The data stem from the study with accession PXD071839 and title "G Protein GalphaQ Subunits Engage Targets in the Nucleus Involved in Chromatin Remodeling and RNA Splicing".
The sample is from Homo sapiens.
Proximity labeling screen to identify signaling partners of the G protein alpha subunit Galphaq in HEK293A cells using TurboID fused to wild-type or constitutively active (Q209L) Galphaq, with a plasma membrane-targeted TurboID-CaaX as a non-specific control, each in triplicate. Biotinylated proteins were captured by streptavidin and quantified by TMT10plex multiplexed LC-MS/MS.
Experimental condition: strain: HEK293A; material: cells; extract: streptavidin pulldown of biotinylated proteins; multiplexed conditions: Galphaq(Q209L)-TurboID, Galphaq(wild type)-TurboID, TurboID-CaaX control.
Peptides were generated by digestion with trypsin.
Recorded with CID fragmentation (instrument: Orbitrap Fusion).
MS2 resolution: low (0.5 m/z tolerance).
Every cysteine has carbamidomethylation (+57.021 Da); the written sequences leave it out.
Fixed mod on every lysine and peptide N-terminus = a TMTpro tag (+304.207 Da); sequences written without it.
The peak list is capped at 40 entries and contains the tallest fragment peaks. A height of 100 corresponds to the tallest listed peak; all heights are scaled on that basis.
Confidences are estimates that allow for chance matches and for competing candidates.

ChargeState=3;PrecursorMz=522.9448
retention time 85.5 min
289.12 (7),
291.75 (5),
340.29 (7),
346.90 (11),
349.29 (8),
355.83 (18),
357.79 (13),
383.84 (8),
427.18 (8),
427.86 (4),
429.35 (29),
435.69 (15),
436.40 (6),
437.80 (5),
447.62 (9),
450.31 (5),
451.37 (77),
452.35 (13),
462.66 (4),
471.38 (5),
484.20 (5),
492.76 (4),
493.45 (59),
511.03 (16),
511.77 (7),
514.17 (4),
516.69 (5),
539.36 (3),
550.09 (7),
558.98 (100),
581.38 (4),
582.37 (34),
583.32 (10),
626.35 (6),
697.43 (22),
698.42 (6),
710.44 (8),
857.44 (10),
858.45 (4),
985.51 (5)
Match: YASACQMK, very high, 99%
Molecular formula: C55[13C]14H113N13[15N]4O19S2
Intensity explained: 77%
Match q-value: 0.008
Protein's organism: Homo sapiens
Order not shown by the fragments: Y1-A2
Peak assignments:
y(1): 451.37
y(2): 582.37
y(2)^2: 291.75
y(3): 710.44
y(3)^2: 355.83
y(4)^2: 435.69
y(5)^2: 471.38
b(2): 539.36
b(3): 626.35
b(4): 697.43
b(4)^2: 349.29
b(5): 857.44
b(5)^2: 429.35
b(6): 985.51
b(6)^2: 493.45
b(7)^2: 558.98
b(4)-18^2: 340.29
y(1) isotope: 452.35
y(2) isotope: 583.32
b(4) isotope: 698.42
b(5) isotope: 858.45